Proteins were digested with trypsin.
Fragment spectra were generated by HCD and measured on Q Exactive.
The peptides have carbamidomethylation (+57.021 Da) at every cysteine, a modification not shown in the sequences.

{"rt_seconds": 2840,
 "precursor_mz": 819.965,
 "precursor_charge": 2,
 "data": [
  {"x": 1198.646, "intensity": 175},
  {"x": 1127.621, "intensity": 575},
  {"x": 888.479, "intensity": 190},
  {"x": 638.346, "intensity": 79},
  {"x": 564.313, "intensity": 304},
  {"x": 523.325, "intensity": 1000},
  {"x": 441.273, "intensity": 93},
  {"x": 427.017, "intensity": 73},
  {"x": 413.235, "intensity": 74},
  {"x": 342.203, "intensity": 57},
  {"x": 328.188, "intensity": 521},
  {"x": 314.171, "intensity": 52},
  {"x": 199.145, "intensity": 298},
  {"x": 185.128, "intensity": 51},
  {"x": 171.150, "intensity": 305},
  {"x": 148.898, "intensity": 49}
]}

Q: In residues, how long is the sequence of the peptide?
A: 15 residues long.

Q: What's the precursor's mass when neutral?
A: 1637.915 Da, calculated as (m/z − 1.00728) × 2.

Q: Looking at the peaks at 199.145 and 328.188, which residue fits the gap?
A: The peaks are 129.043 apart, matching glutamate (E) with residue mass 129.043.

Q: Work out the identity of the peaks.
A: [(171.150, "a2"), (185.128, "y1"), (199.145, "b2"), (314.171, "EIA internal"), (328.188, "b3"), (342.203, "VEI internal"), (441.273, "b4"), (523.325, "y4"), (564.313, "y10 2+"), (638.346, "y5"), (1127.621, "y10"), (1198.646, "y11")]

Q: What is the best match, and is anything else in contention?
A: VVEIAPAAHLDPQLR[+10.0083] (prob. 99%)

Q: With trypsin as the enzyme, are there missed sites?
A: Missed cleavages: none.

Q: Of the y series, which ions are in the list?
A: y1, y4, y5, y10 and y11.

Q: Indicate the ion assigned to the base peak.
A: The peak at m/z 523.325 is the ion y4, which here means the last 4 residues (PQLR), charge 1+.